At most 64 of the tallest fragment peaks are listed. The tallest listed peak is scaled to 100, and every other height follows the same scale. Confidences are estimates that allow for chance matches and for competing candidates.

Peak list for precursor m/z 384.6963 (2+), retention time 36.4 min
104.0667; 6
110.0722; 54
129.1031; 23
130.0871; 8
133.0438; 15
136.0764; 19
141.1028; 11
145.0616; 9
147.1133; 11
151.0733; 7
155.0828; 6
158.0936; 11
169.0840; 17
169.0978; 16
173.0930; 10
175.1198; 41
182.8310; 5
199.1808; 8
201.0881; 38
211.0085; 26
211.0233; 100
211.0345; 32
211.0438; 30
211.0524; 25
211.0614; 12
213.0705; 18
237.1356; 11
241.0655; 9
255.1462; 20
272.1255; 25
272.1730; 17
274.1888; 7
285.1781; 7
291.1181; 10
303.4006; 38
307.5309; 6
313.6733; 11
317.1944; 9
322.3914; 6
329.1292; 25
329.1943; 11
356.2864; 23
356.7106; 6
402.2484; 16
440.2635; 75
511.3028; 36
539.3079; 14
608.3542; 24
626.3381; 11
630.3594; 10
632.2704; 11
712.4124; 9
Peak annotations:
- 175.12: y1 +R
- 272.17: y2 +P
- 440.26: y4 +PA
- 511.30: y5 +A
- 608.35: y6 +P
- 329.13: b3 +C[Carbamidomethyl]PA
- 158.09: y1-NH3
- 255.15: y2-NH3
- 133.04: a1
Shortlist: {"C[Carbamidomethyl]PAPAPR": "firm, 99%"}
Chemical formula: C32H53N11O9S | Calculated mass: 767.3748 Da | Error: +4.2 ppm | Explained intensity: 26% | Bonds covered: 5 of 6 | Taxon: Drosophila melanogaster

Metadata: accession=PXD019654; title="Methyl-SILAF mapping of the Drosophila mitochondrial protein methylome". The sample comes from Drosophila melanogaster. Protease: trypsin. The spectra were recorded with HCD fragmentation.